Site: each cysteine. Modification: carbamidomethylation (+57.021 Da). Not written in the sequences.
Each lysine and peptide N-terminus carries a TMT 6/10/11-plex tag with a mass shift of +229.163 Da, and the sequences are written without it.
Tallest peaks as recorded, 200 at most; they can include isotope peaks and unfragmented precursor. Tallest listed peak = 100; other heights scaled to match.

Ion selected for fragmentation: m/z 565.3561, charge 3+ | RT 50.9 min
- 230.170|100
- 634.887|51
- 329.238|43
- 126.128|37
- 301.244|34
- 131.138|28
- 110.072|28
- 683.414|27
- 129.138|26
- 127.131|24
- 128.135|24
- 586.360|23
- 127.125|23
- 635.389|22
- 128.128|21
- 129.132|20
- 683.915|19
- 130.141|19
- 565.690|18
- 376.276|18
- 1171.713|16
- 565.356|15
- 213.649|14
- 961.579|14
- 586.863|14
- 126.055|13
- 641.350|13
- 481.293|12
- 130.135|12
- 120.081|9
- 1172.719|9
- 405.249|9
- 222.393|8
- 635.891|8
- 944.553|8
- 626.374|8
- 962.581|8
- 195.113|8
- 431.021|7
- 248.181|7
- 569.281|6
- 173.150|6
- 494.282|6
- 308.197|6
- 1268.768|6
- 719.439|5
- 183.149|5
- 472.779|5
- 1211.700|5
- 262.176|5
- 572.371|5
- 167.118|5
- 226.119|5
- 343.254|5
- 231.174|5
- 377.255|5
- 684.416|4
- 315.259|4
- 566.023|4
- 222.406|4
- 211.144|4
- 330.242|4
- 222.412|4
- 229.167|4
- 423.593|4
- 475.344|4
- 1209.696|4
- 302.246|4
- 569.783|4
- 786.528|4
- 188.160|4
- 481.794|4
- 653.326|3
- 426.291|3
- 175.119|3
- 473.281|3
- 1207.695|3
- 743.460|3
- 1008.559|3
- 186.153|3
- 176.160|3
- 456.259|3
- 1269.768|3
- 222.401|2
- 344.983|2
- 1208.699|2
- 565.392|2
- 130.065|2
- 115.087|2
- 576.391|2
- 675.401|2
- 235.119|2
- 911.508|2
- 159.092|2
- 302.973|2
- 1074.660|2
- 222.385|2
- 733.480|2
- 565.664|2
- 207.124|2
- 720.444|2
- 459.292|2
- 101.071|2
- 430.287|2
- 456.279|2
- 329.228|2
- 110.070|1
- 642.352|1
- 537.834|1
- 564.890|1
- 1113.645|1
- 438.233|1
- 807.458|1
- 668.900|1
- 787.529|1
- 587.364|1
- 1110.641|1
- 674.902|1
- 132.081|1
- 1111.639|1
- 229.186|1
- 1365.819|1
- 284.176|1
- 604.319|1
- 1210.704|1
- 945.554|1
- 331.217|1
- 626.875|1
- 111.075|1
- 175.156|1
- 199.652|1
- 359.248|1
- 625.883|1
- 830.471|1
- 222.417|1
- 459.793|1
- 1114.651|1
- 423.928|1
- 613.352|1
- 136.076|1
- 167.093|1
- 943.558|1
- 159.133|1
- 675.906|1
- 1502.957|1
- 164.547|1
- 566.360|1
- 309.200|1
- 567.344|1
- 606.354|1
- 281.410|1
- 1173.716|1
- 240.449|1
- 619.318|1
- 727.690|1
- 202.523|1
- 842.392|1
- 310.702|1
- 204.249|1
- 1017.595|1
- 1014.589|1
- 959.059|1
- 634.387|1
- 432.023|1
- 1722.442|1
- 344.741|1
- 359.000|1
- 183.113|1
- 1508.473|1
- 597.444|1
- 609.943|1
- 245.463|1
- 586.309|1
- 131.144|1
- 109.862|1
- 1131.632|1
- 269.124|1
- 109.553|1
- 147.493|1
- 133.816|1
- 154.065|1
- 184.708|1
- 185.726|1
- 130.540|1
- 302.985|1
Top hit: VPPPLPQFGRK (near certain, 99%)
Elemental formula: C75[13C]8H134N18[15N]2O17; Precursor mass error: +1.2 ppm; Matched intensity: 75%; From protein: Creatine kinase S-type, mitochondrial (Ckmt2, Q6P8J7); Organism: Mus musculus; Residues whose order the peaks leave open: P6-R10
Peak labels: tag ion (230.170), y9^2 (634.887), b1 (329.238), tag reporter (126.128), a1 (301.244), tag reporter (131.138), y10^2 (683.414), tag reporter (129.138), tag reporter (127.131), tag reporter (128.135), y8^2 (586.360), tag reporter (127.125), y9^2 M+1 (635.389), tag reporter (128.128), tag reporter (129.132), y10^2 M+1 (683.915), tag reporter (130.141), p^3 M+1 (565.690), y1 (376.276), y8 (1171.713), p^3 (565.356), y6 (961.579), y8^2 M+1 (586.863), y6^2 (481.293), tag reporter (130.135), imm. F (120.081), y8 M+1 (1172.719), internal PPPL (405.249), y9^2 M+2 (635.891), y6-NH3 (944.553), y9-NH3^2 (626.374), y6 M+1 (962.581), internal PP (195.113), internal PPL (308.197), y9 (1268.768), y4-NH3 (719.439), internal PL-CO (183.149), y6-NH3^2 (472.779), y3-NH3 (572.371), internal PP-CO (167.118), internal PQ (226.119), tag ion M+1 (231.174), y10^2 M+2 (684.416), p^3 M+2 (566.023), internal PL (211.144), b1 M+1 (330.242), y9^3 (423.593), a1 M+1 (302.246), y6^2 M+1 (481.794), b2 (426.291), y6-NH3^2 M+1 (473.281), y9 M+1 (1269.768), y10-NH3^2 M+1 (675.401), y7 (1074.660), b5 (733.480), y4-NH3 M+1 (720.444), imm. Q (101.071), y7^2 (537.834), y8^2 M+2 (587.364), y10-NH3^2 (674.902), y10 (1365.819), y6-NH3 M+1 (945.554), y9-NH3^2 M+1 (626.875), y1-NH3 (359.248), y9^3 M+1 (423.928), y10-NH3^2 M+2 (675.906), p^3 M+3 (566.360), internal PPL M+1 (309.200), y8 M+2 (1173.716), internal PQFGR (586.309), tag reporter (131.144)

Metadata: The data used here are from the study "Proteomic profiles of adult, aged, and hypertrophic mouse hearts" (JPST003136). The sample was taken from Mus musculus. Experimental condition: strain: C57BL/6J; material: heart left ventricle. The sample was digested using trypsin. Measured on Q Exactive (HCD).